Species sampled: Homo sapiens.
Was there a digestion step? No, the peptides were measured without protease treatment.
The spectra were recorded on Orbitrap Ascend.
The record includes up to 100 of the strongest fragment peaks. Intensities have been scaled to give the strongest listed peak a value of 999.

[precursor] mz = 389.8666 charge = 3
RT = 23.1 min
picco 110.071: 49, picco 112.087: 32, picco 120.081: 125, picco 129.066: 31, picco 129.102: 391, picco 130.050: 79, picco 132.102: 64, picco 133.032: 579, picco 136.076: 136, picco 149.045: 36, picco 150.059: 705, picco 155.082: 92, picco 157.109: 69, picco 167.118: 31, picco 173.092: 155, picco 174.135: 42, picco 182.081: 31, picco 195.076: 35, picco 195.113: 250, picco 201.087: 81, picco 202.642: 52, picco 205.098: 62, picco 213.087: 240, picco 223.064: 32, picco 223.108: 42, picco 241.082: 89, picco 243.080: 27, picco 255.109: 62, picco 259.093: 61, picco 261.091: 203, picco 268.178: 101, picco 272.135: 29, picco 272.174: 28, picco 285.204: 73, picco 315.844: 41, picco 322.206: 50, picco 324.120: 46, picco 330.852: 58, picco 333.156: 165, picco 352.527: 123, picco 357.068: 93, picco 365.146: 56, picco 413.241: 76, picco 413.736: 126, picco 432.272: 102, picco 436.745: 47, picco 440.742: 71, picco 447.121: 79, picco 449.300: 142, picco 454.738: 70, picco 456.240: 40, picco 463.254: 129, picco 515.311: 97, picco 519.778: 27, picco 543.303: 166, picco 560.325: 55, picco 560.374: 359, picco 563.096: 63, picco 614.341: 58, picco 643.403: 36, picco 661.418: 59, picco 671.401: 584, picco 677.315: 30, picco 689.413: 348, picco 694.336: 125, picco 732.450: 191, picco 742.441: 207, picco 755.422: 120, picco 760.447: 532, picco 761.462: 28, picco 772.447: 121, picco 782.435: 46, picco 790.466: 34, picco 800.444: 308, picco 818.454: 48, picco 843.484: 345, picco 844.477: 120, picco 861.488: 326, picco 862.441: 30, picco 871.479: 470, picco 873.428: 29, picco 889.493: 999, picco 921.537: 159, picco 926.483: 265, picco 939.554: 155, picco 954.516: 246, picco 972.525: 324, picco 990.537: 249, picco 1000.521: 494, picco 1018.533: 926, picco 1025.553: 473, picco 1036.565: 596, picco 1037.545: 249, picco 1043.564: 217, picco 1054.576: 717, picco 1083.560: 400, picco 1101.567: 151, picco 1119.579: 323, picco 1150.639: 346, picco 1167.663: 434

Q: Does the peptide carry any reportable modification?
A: Modifications to report: none.

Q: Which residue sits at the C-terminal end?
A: Residue: methionine (M).

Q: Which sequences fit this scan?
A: RKFKEAEEM (99%)

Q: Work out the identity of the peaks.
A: 889.49 [b7+] | 1018.53 [b8+] | 150.06 [y1+] | 671.40 [b5-H2O+] | 760.45 [b6+] | 1000.52 [b8-H2O+] | 871.48 [b7-H2O+] | 689.41 [b5+] | 990.54 [a8+] | 742.44 [b6-H2O+] | 261.09 [y2-H2O+] | 732.45 [a6+] | 120.08 [imm F] | 432.27 [b3+] | 268.18 [b2-NH3+] | 285.20 [b2+] | 661.42 [a5+] | 112.09 [imm R-NH3] | 272.17 [b4-NH3++]

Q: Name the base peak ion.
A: The ion b7+ accounts for m/z 889.493: the first 7 residues (RKFKEAE), charge 1+.

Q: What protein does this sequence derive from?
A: Amyloid protein-binding protein 2 (APPBP2, Q92624), residues 443 to 451.

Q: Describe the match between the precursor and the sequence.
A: Since the calculated m/z is 389.8657, the error works out to +2.2 ppm.